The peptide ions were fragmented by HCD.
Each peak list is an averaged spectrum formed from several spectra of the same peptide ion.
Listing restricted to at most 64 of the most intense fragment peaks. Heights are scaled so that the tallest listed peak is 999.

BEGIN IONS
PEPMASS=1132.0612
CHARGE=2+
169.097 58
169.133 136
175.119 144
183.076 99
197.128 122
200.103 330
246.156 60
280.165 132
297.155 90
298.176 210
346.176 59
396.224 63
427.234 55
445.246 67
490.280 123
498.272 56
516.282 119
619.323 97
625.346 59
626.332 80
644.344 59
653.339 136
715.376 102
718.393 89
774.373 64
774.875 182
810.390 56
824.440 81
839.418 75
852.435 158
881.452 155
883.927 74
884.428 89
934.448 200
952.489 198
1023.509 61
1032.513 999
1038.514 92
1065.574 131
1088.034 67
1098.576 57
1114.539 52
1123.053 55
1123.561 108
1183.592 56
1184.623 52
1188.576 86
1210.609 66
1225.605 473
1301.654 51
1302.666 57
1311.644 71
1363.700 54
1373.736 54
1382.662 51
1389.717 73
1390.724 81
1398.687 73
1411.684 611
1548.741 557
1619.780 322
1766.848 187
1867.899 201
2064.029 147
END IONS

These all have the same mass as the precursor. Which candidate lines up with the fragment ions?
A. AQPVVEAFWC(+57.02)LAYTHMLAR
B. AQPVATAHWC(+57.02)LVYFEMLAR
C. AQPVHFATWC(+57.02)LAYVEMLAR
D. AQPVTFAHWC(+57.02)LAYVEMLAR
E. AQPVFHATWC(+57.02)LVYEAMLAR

D, i.e. AQPVTFAHWC(+57.02)LAYVEMLAR.

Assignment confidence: secure
Peak labels:
| m/z | ion |
|---|---|
| 1032.513 | y17 2+ |
| 1411.684 | y11 |
| 1548.741 | y12 |
| 1225.605 | y10 |
| 200.103 | b2 |
| 1619.780 | y13 |
| 298.176 | internal PVT |
| 1867.899 | y15 |
| 934.448 | y15 2+ |
| 952.489 | y8 |
| 1766.848 | y14 |
| 774.875 | y12 2+ |
| 852.435 | b8 |
| 881.452 | y7 |
| 2064.029 | y17 |
| 175.119 | y1 |
| 169.133 | internal PV-CO |
| 653.339 | internal PVTFAH |
| 280.165 | internal PVT-H2O |
| 1065.574 | y9 |
| 490.280 | y4 |
| 197.128 | internal PV |
| 516.282 | internal PVTFA |
| 1123.561 | precursor-H2O 2+ 13C |
| 715.376 | b7 |
| 183.076 | b2-NH3 |
| 619.323 | y5 |
| 1038.514 | b9 |
| 297.155 | b3 |
| 884.428 | y14 2+ 13C |
| 718.393 | y6 |
| 824.440 | a8 |
| 626.332 | b6-H2O |
| 883.927 | y14 2+ |
| 1088.034 | y18-NH3 2+ |
| 445.246 | internal PVTF |
| 396.224 | b4 |
| 1023.509 | y17-H2O 2+ |
| 246.156 | y2 |
| 644.344 | b6 |
| 810.390 | y13 2+ |
| 1123.053 | precursor-H2O 2+ |
| 1382.662 | b12 |